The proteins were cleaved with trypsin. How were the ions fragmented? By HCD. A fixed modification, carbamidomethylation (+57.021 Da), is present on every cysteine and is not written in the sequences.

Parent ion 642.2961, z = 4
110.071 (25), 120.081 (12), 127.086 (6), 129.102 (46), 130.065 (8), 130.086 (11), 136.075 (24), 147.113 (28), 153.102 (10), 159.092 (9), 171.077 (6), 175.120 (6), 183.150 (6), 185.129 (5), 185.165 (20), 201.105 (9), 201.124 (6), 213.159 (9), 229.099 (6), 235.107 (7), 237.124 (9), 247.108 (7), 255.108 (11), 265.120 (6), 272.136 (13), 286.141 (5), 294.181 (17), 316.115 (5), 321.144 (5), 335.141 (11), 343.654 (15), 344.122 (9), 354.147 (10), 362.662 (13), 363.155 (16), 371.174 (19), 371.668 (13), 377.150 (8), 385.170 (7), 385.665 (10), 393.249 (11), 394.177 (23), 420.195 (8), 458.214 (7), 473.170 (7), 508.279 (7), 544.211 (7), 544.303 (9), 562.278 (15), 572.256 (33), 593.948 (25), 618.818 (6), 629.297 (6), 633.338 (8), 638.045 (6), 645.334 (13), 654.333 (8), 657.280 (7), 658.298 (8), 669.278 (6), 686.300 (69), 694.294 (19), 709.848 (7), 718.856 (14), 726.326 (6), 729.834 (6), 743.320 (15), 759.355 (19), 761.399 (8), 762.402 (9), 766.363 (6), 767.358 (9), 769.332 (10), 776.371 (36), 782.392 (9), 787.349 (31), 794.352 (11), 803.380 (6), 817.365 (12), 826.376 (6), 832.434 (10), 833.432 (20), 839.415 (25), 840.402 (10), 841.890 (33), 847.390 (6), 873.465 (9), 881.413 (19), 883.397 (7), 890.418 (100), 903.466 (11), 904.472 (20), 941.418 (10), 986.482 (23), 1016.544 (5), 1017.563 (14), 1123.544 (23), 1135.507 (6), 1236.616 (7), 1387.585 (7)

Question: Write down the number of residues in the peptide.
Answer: 21 residues.

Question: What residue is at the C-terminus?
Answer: K (lysine).

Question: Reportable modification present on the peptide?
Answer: No.

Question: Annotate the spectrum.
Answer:
y1 +K 147.113
y2 +F 294.181
y3 +V 393.249
y4 +D 508.279
y5 +H 645.334
y6 +H 782.392
y7 +G 839.415
y8 +F 986.482
y9 +H 1123.544
y9^2 562.278
y10 +L 1236.616
y10^2 618.818
y11^2 +A 654.333
y12^2 +E 718.856
y13^2 +D 776.371
y14^2 +M 841.890
y15^2 +P 890.418
y15^3 593.948
b2 +DR 272.136
b3 +W 458.214
b4 +N 572.256
b5 +N 686.300
b5^2 343.654
b6 +T 787.349
b6^2 394.177
y1-H2O 129.102
y1-NH3 130.086
y12-H2O^2 709.848
y13-H2O^2 767.358
y15-H2O^2 881.413
b2-NH3 255.108
b5-NH3 669.278
b5-NH3^2 335.141
b6-H2O 769.332
b6-H2O^2 385.170
b6-NH3^2 385.665
a6 759.355
parent-NH3^4 638.045
int. AL 185.129
int. PM-CO 201.105
int. PM 229.099
int. DEA 316.115
int. PMDE 473.170
int. PMDEA 544.211
immonium H 110.071
immonium F 120.081
immonium W 159.092

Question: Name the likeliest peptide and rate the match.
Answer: DRWNNTPMDEALHFGHHDVFK
Probability correct: 99%
Competing matches: none